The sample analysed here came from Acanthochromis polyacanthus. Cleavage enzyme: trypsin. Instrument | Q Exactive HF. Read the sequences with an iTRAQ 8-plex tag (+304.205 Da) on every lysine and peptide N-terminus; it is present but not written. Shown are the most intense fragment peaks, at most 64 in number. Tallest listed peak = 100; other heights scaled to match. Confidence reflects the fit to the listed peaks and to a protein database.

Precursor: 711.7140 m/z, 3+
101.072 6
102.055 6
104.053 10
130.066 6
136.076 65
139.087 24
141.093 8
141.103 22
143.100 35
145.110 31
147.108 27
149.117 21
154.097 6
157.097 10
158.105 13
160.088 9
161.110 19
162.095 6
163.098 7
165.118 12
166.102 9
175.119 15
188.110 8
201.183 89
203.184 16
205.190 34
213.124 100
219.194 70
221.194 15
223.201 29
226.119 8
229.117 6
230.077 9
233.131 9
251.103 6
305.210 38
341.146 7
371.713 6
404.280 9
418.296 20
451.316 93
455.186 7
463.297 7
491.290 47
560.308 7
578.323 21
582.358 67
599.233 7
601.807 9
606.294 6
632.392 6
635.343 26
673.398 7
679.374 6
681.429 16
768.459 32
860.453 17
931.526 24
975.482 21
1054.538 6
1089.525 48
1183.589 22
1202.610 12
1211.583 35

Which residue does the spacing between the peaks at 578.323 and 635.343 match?
With a residue mass of 57.021, glycine (G) matches the gap of 57.020.

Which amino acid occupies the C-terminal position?
Lysine, K.

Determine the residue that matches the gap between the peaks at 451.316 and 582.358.
Here the gap is 131.042, a match for methionine (M) with its residue mass of 131.040.

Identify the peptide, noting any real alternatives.
WSGPQDNIYSVMK (confidence 99%)

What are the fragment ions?
101.072: immonium Q, 104.053: immonium M, 136.076: immonium Y, 305.210: whole tag, 341.146: internal PQD, 451.316: y1, 455.186: internal PQDN, 463.297: a1, 491.290: b1, 560.308: b2-H2O, 578.323: b2, 582.358: y2, 635.343: b3, 681.429: y3, 768.459: y4, 860.453: b5, 931.526: y5, 975.482: b6, 1089.525: b7, 1202.610: b8

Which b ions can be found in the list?
b1, b2, b3, b5, b6, b7 and b8.

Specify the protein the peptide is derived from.
Glucosidase 2 subunit beta (A0A3Q1FEU7), residues 454 to 466; it is shared, with other genes numbering 1.

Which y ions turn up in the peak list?
y1, y2, y3, y4 and y5.